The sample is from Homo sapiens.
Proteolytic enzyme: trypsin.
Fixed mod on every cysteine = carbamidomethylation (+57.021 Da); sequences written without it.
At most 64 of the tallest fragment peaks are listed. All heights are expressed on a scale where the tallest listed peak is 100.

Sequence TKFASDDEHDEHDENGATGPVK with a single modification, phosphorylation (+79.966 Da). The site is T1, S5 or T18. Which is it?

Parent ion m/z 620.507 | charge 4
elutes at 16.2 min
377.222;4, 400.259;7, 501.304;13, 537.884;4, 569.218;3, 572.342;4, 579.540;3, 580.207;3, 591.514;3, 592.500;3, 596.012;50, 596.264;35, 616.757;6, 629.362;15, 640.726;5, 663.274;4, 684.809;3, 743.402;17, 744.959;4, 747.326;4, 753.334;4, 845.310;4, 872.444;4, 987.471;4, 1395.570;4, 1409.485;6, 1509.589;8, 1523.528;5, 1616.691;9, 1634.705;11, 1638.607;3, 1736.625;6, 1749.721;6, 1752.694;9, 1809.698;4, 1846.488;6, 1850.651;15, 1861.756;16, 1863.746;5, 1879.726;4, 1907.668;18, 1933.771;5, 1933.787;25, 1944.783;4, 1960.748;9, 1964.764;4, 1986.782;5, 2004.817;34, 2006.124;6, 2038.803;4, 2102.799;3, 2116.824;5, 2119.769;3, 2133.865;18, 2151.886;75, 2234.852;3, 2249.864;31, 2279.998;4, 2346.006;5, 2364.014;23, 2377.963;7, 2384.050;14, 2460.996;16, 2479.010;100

Localized to S5: TKFAS[+79.9663]DDEHDEHDENGATGPVK. A modification at S5 accounts for b_3 at 377.222, y_20 at 2249.864 and y_21 at 2377.963, whereas one at T1 does not. The fragment evidence, y_7 at 629.362, y_8 at 743.402 and b_16 at 1907.668, agrees with S5 but not with T18.

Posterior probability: 85%
Alternatives: T[+79.9663]KFASDDEHDEHDENGATGPVK (10%)
Labelled peaks (top candidate): 400.259 [y_4], 501.304 [y_5], 572.342 [y_6], 629.362 [y_7], 743.402 [y_8], 872.444 [y_9], 987.471 [y_10], 684.809 [y_13^2], 753.334 [y_14^2], 1634.705 [y_15], 1749.721 [y_16], 2102.799 [y_19], 2249.864 [y_20], 2377.963 [y_21], 377.222 [b_3], 845.310 [b_7], 1736.625 [b_14], 579.540 [b_14^3], 1850.651 [b_15], 1907.668 [b_16], 1616.691 [y_15-18], 1933.787 [y_18-98], 2004.817 [y_19-98], 2151.886 [y_20-98], 2279.998 [y_21-98], 747.326 [b_7-98], 1509.589 [b_13-98], 1752.694 [b_15-98], 1809.698 [b_16-98], 2038.803 [b_19-98], 2119.769 [b_19-17], 596.012 [parent-98^4], 2479.010 [parent], 596.264 [parent-98^4 M+1]